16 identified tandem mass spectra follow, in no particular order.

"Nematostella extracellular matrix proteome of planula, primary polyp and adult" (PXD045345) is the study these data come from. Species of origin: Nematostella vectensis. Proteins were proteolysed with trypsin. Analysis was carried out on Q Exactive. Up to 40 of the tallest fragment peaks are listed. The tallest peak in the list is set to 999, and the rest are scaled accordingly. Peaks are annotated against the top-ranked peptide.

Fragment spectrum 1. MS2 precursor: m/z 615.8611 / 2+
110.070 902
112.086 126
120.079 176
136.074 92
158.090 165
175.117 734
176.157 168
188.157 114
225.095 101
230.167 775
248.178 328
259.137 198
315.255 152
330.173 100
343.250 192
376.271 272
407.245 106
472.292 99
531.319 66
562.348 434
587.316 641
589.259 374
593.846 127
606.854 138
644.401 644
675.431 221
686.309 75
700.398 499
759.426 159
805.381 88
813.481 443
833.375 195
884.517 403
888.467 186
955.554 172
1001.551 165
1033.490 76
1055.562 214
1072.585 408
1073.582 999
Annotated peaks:
175.117 y1 +R
531.319 y5
644.401 y6 +L
759.426 y7 +D
888.467 y8 +E
343.250 b1 +[+229.1629]-L
472.292 b2 +E
587.316 b3 +D
700.398 b4 +L
813.481 b5 +L
884.517 b6 +A
955.554 b7 +A
158.090 y1-17
259.137 y2-17
330.173 y3-17
315.255 a1
606.854 parent-18^2
112.086 imm R-17
230.167 whole tag
Candidates: {"[+229.1629]-LEDLLAATR": 0.99}
Monoisotopic mass: 1229.7182 Da | Bonds covered: 8 of 8

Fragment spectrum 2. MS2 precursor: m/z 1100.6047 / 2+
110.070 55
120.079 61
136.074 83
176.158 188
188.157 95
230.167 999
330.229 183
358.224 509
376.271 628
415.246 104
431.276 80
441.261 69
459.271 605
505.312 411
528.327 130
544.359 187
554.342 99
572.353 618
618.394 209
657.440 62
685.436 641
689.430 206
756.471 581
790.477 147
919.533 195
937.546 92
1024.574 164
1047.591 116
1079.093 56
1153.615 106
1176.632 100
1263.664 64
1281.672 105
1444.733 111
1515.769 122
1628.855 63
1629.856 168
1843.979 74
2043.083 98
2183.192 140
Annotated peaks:
376.271 y1 +K[+229.1629]
505.312 y2 +E
618.394 y3 +I
689.430 y4 +A
790.477 y5 +T
937.546 y6 +F
1024.574 y7 +S
1153.615 y8 +E
1281.672 y9 +Q
1444.733 y10 +Y
1515.769 y11 +A
1628.855 y12 +L
358.224 b1 +[+229.1629]-Q
459.271 b2 +T
572.353 b3 +I
685.436 b4 +L
756.471 b5 +A
919.533 b6 +Y
1047.591 b7 +Q
1176.632 b8 +E
1263.664 b9 +S
441.261 b2-18
554.342 b3-18
330.229 a1
431.276 a2
544.359 a3
657.440 a4
120.079 imm F
136.074 imm Y
230.167 whole tag
Candidates: {"[+229.1629]-QTILAYQESFTAIEK[+229.1629]": 0.90}
Monoisotopic mass: 2199.2193 Da | Bonds covered: 14 of 14

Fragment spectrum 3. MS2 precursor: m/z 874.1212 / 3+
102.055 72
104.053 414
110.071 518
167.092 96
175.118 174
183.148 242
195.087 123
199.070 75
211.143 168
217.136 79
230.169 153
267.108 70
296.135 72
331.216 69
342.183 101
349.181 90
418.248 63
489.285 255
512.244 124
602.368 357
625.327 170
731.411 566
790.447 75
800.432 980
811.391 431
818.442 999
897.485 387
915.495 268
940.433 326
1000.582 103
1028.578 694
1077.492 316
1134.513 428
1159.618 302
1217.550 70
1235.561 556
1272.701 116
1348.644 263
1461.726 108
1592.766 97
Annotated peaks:
175.118 y1 +R
349.181 y3 +SS
512.244 y4 +Y
625.327 y5 +I
811.391 y7 +GE
940.433 y8 +E
1077.492 y9 +H
1134.513 y10 +G
1235.561 y11 +T
1348.644 y12 +L
1461.726 y13 +L
1592.766 y14 +M
331.216 b1 +[+229.1629]-T
418.248 b2 +S
489.285 b3 +A
602.368 b4 +L
731.411 b5 +E
818.442 b6 +S
915.495 b7 +P
1028.578 b8 +I
1159.618 b9 +M
1272.701 b10 +L
1217.550 y11-18
800.432 b6-18
897.485 b7-18
790.447 a6
1000.582 a8
167.092 int GH-28
183.148 int PI-28
195.087 int GH
211.143 int PI
267.108 int HE
296.135 int TGH
342.183 int PIM
102.055 imm E
104.053 imm M
110.071 imm H
230.169 whole tag
Candidates: {"[+229.1629]-TSALESPIMLLTGHEGEIYSSR": 0.99}
Monoisotopic mass: 2619.3417 Da | Bonds covered: 19 of 21

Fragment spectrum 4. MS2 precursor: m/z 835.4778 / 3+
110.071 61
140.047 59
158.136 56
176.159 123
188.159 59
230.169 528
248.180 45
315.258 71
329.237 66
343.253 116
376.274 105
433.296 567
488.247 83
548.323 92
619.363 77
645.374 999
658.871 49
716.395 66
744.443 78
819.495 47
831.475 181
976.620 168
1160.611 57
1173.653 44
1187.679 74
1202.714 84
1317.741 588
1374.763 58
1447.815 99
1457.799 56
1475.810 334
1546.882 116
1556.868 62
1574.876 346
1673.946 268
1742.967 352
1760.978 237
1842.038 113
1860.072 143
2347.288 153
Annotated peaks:
376.274 y1 +K[+229.1629]
433.296 y2 +G
548.323 y3 +D
645.374 y4 +P
744.443 y5 +V
831.475 y6 +S
1187.679 y10
343.253 b1 +[+229.1629]-L
619.363 b3 +FE
976.620 b4 +K[+229.1629]
1202.714 b6 +PE
1317.741 b7 +D
1374.763 b8 +G
1475.810 b9 +T
1574.876 b10 +V
1673.946 b11 +V
1760.978 b12 +S
1457.799 b9-18
1556.868 b10-18
1742.967 b12-18
1842.038 b13-18
315.258 a1
1447.815 a9
1546.882 a10
230.169 whole tag
Candidates: {"[+229.1629]-LFEK[+229.1629]PEDGTVVSVPDGK[+229.1629]": 0.99}
Monoisotopic mass: 2503.4142 Da | Bonds covered: 14 of 16

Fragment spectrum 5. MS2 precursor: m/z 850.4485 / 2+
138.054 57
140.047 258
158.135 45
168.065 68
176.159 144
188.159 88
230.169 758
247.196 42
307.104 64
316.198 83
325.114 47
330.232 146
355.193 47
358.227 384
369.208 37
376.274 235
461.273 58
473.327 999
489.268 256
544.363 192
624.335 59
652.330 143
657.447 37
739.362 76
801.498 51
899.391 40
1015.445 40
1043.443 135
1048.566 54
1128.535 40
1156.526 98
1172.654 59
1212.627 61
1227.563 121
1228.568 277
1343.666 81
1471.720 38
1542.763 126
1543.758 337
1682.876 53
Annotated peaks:
376.274 y1 +K[+229.1629]
473.327 y2 +P
544.363 y3 +A
657.447 y4 +L
801.498 y6 +GS
1048.566 y8 +SC[+57.0215]
358.227 b1 +[+229.1629]-Q
489.268 b2 +M
652.330 b3 +Y
739.362 b4 +S
899.391 b5 +C[+57.0215]
1043.443 b7 +GS
1156.526 b8 +L
1227.563 b9 +A
330.232 a1
461.273 a2
624.335 a3
1015.445 a7
1128.535 a8
369.208 int SLAP
230.169 whole tag
Candidates: {"[+229.1629]-QMYSC[+57.0215]GSLAPK[+229.1629]": 0.99}
Monoisotopic mass: 1698.8839 Da | Bonds covered: 9 of 10

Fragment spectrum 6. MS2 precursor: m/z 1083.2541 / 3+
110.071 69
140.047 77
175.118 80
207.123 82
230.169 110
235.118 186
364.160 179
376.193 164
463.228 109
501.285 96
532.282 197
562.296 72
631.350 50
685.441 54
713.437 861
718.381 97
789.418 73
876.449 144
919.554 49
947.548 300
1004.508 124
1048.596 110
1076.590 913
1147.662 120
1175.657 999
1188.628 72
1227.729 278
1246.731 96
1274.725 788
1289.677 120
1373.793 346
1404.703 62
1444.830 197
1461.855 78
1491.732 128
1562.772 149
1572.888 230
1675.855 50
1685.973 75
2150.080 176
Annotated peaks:
175.118 y1 +R
376.193 y4 +SGG
532.282 y6 +GV
631.350 y7 +V
718.381 y8 +S
789.418 y9 +A
876.449 y10 +S
1004.508 y11 +Q
1188.628 y13 +LA
1289.677 y14 +T
1404.703 y15 +D
1491.732 y16 +S
1562.772 y17 +A
1675.855 y18 +L
501.285 b3 +[+229.1629]-DGV
713.437 b5 +LV
947.548 b7 +PH
1076.590 b8 +E
1175.657 b9 +V
1274.725 b10 +V
1373.793 b11 +V
1444.830 b12 +A
1572.888 b13 +Q
1685.973 b14 +L
685.441 a5
919.554 a7
1048.596 a8
1147.662 a9
1246.731 a10
207.123 int PH-28
235.118 int PH
364.160 int PHE
463.228 int VPHE
562.296 int PHEVV
110.071 imm H
230.169 whole tag
Candidates: {"[+229.1629]-DGVLVPHEVVVAQLASDTLAQSASVGVSGGR": 0.99}
Monoisotopic mass: 3246.7411 Da | Bonds covered: 22 of 30

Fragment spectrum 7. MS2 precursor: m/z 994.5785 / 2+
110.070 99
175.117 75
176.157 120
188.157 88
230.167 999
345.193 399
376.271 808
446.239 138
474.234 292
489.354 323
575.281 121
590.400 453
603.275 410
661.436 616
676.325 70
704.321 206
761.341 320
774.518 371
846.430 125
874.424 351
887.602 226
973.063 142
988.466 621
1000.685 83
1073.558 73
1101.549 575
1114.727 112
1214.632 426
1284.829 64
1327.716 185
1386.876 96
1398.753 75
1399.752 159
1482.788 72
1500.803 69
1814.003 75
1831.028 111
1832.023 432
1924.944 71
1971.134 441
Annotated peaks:
376.271 y1 +K[+229.1629]
489.354 y2 +L
590.400 y3 +T
661.436 y4 +A
774.518 y5 +I
887.602 y6 +L
1000.685 y7 +L
1114.727 y8 +N
1284.829 y10 +GL
345.193 b1 +[+229.1629]-D
474.234 b2 +E
603.275 b3 +E
704.321 b4 +T
761.341 b5 +G
874.424 b6 +L
988.466 b7 +N
1101.549 b8 +L
1214.632 b9 +L
1327.716 b10 +I
1398.753 b11 +A
446.239 a2
575.281 a3
676.325 a4
846.430 a6
1073.558 a8
230.167 whole tag
Candidates: {"[+229.1629]-DEETGLNLLIATLK[+229.1629]": 0.99}
Monoisotopic mass: 1987.1607 Da | Bonds covered: 13 of 13

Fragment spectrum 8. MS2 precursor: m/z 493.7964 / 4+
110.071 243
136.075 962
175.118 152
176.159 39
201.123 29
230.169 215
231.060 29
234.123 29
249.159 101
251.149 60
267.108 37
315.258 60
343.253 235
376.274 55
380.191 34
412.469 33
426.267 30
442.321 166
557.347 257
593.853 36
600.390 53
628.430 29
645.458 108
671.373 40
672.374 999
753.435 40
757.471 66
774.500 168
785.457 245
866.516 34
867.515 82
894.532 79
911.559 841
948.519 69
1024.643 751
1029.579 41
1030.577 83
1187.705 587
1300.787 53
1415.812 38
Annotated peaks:
175.118 y1 +R
645.458 y3 +LK[+229.1629]
774.500 y4 +E
911.559 y5 +H
1024.643 y6 +L
1187.705 y7 +Y
1300.787 y8 +L
1415.812 y9 +D
343.253 b1 +[+229.1629]-L
442.321 b2 +V
557.347 b3 +D
672.374 b4 +D
785.457 b5 +L
948.519 b6 +Y
628.430 y3-17
757.471 y4-17
894.532 y5-17
315.258 a1
231.060 int DD
251.149 int LH
267.108 int HE
380.191 int LHE
600.390 int ELK[+229.1629]
110.071 imm H
136.075 imm Y
230.169 whole tag
Candidates: {"[+229.1629]-LVDDLYLHELK[+229.1629]R": 0.99}
Monoisotopic mass: 1971.1559 Da | Bonds covered: 10 of 11

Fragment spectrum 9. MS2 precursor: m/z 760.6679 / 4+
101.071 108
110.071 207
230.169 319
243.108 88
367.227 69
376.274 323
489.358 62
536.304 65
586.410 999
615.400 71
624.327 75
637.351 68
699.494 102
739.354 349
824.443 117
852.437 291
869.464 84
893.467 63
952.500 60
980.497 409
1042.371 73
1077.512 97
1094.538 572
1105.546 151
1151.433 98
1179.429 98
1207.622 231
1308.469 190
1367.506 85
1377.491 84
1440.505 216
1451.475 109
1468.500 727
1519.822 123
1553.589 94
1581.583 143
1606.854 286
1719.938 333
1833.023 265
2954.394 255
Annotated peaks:
376.274 y1 +K[+229.1629]
536.304 y2 +C[+57.0215]
637.351 y3 +T
893.467 y5 +QQ
1105.546 y7 +PD
1519.822 y9 +GK[+229.1629]
1606.854 y10 +S
1719.938 y11 +L
1833.023 y12 +I
367.227 b1 +[+229.1629]-H
624.327 b3 +QE
739.354 b4 +D
852.437 b5 +I
980.497 b6 +Q
1094.538 b7 +N
1207.622 b8 +I
1077.512 b7-17
824.443 a5
952.500 a6
243.108 int QN
615.400 int LSGK[+229.1629]
101.071 imm Q
110.071 imm H
230.169 whole tag
Candidates: {"[+229.1629]-HQEDIQNIILSGK[+229.1629]PDQQTC[+57.0215]K[+229.1629]": 0.99}
Monoisotopic mass: 3038.6428 Da | Bonds covered: 15 of 19

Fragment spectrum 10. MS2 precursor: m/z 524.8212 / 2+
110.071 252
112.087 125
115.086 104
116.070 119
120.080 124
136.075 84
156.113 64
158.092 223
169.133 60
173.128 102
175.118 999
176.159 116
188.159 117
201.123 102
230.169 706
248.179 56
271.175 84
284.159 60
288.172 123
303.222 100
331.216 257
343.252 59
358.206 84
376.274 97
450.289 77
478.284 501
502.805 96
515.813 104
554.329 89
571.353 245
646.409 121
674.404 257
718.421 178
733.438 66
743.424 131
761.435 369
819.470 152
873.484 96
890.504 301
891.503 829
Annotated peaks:
175.118 y1 +R
571.353 y5
718.421 y6 +F
331.216 b1 +[+229.1629]-T
478.284 b2 +F
674.404 b4 +PV
761.435 b5 +S
158.092 y1-17
271.175 y2-17
358.206 y3-17
554.329 y5-17
743.424 b5-18
303.222 a1
450.289 a2
646.409 a4
733.438 a5
515.813 parent-18^2
173.128 int SL-28
201.123 int SL
284.159 int PVS
112.087 imm R-17
120.080 imm F
230.169 whole tag
Candidates: {"[+229.1629]-TFPVSLR": 0.98}
Monoisotopic mass: 1047.6280 Da | Bonds covered: 5 of 6

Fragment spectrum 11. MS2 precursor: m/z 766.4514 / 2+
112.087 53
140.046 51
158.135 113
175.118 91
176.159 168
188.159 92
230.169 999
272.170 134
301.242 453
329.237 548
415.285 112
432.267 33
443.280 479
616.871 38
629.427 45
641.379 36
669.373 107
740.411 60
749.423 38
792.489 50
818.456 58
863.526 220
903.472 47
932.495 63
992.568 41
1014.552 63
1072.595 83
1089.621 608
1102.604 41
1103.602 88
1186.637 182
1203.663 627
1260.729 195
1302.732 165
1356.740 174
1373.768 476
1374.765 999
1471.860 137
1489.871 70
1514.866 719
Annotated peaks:
175.118 y1 +R
272.170 y2 +P
629.427 y3 +K[+229.1629]
792.489 y4 +Y
863.526 y5 +A
432.267 y5^2
992.568 y6 +E
1089.621 y7 +P
1203.663 y8 +N
329.237 b1 +[+229.1629]-V
443.280 b2 +N
669.373 b4 +PE
740.411 b5 +A
903.472 b6 +Y
1260.729 b7 +K[+229.1629]
1072.595 y7-17
1186.637 y8-17
301.242 a1
415.285 a2
641.379 a4
818.456 int PEAYK[+229.1629]
112.087 imm R-17
230.169 whole tag
Candidates: {"[+229.1629]-VNPEAYK[+229.1629]PR": 0.99}
Monoisotopic mass: 1530.8924 Da | Bonds covered: 8 of 8

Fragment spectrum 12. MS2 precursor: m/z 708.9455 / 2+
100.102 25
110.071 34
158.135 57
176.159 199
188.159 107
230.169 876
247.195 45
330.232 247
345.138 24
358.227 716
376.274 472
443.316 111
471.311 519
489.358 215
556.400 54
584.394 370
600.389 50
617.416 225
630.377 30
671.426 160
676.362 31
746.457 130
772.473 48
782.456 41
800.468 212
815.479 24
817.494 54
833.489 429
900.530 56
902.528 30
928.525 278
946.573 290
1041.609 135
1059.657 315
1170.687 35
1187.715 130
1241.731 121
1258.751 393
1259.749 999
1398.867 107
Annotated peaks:
376.274 y1 +K[+229.1629]
489.358 y2 +L
617.416 y3 +Q
746.457 y4 +E
833.489 y5 +S
946.573 y6 +L
1059.657 y7 +L
358.227 b1 +[+229.1629]-Q
471.311 b2 +L
584.394 b3 +L
671.426 b4 +S
800.468 b5 +E
928.525 b6 +Q
1041.609 b7 +L
600.389 y3-17
815.479 y5-18
782.456 b5-18
330.232 a1
443.316 a2
556.400 a3
772.473 a5
900.530 a6
345.138 int SEQ
230.169 whole tag
Candidates: {"[+229.1629]-QLLSEQLK[+229.1629]": 0.99}
Monoisotopic mass: 1415.8754 Da | Bonds covered: 7 of 7

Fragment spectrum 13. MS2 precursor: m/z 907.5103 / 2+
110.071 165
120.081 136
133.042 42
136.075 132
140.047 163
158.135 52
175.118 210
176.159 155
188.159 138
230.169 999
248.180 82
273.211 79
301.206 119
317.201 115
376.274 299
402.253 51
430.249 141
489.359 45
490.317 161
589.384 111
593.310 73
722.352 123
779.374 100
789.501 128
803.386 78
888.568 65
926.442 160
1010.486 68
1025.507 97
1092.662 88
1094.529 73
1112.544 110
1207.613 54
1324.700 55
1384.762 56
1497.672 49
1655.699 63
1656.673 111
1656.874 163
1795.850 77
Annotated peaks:
376.274 y1 +K[+229.1629]
490.317 y2 +N
589.384 y3 +V
789.501 y5 +SI
888.568 y6 +V
1092.662 y8 +GF
1384.762 y10 +YE
301.206 b1 +[+229.1629]-A
430.249 b2 +E
593.310 b3 +Y
722.352 b4 +E
779.374 b5 +G
926.442 b6 +F
1025.507 b7 +V
1112.544 b8 +S
1324.700 b10 +IV
1094.529 b8-18
1207.613 b9-18
273.211 a1
402.253 a2
120.081 imm F
136.075 imm Y
230.169 whole tag
Candidates: {"[+229.1629]-AEYEGFVSIVNK[+229.1629]": 0.99}
Monoisotopic mass: 1813.0027 Da | Bonds covered: 11 of 11

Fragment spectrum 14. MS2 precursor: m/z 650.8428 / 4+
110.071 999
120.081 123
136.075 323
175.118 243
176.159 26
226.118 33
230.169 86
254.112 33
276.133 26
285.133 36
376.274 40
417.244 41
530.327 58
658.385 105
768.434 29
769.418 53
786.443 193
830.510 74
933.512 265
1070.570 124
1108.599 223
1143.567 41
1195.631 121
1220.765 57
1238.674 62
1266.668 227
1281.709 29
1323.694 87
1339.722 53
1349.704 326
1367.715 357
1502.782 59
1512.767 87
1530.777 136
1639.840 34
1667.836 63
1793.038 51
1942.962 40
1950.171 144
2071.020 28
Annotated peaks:
175.118 y1 +R
417.244 y3 +LE
530.327 y4 +L
658.385 y5 +Q
786.443 y6 +Q
933.512 y7 +F
1070.570 y8 +H
830.510 b3 +[+229.1629]-K[+229.1629]NE
1108.599 b5 +YD
1195.631 b6 +S
1266.668 b7 +A
1367.715 b8 +T
1530.777 b9 +Y
1667.836 b10 +H
1942.962 b12 +FQ
2071.020 b13 +Q
768.434 y6-18
769.418 y6-17
1349.704 b8-18
1512.767 b9-18
1238.674 a7
1339.722 a8
1502.782 a9
1639.840 a10
276.133 int FQ
285.133 int HF
110.071 imm H
120.081 imm F
136.075 imm Y
230.169 whole tag
Candidates: {"[+229.1629]-K[+229.1629]NEYDSATYHFQQLLER": 0.99}
Monoisotopic mass: 2599.3436 Da | Bonds covered: 12 of 16

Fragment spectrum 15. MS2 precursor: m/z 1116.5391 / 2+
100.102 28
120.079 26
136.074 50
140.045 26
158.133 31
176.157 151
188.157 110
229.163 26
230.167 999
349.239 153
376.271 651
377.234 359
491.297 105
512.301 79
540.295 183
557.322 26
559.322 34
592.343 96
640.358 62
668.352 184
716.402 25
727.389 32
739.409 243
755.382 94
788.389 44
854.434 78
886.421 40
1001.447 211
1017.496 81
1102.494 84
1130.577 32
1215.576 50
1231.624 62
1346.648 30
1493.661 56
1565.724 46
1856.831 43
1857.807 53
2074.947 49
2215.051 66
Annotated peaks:
376.271 y1 +K[+229.1629]
491.297 y2 +D
592.343 y3 +T
739.409 y4 +F
854.434 y5 +D
1017.496 y6 +Y
1130.577 y7 +L
1231.624 y8 +T
1346.648 y9 +D
377.234 b1 +[+229.1629]-F
540.295 b2 +Y
668.352 b3 +Q
755.382 b4 +S
886.421 b5 +M
1001.447 b6 +D
1102.494 b7 +T
1215.576 b8 +L
1493.661 b10 +YD
349.239 a1
512.301 a2
640.358 a3
727.389 a4
120.079 imm F
136.074 imm Y
230.167 whole tag
Candidates: {"[+229.1629]-FYQSMDTLYDFTDK[+229.1629]": 0.99}
Monoisotopic mass: 2231.0862 Da | Bonds covered: 13 of 13

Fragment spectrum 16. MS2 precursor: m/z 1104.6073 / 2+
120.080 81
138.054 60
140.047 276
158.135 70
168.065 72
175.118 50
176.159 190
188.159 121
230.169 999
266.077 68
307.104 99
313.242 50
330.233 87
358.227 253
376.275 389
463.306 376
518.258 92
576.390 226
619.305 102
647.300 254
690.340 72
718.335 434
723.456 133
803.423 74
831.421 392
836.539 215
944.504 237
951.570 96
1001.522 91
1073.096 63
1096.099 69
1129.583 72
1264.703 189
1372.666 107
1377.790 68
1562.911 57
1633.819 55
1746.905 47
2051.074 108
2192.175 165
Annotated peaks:
376.275 y1 +K[+229.1629]
463.306 y2 +S
576.390 y3 +L
723.456 y4 +F
836.539 y5 +L
951.570 y6 +D
1264.703 y9 +GQQ
1377.790 y10 +L
358.227 b1 +[+229.1629]-Q
518.258 b2 +C[+57.0215]
647.300 b3 +E
718.335 b4 +A
831.421 b5 +L
944.504 b6 +L
1001.522 b7 +G
1129.583 b8 +Q
1372.666 b10 +QD
330.233 a1
619.305 a3
690.340 a4
803.423 a5
1096.099 parent-17^2
120.080 imm F
230.169 whole tag
Candidates: {"[+229.1629]-QC[+57.0215]EALLGQQDLFLSK[+229.1629]": 0.99}
Monoisotopic mass: 2207.2026 Da | Bonds covered: 14 of 14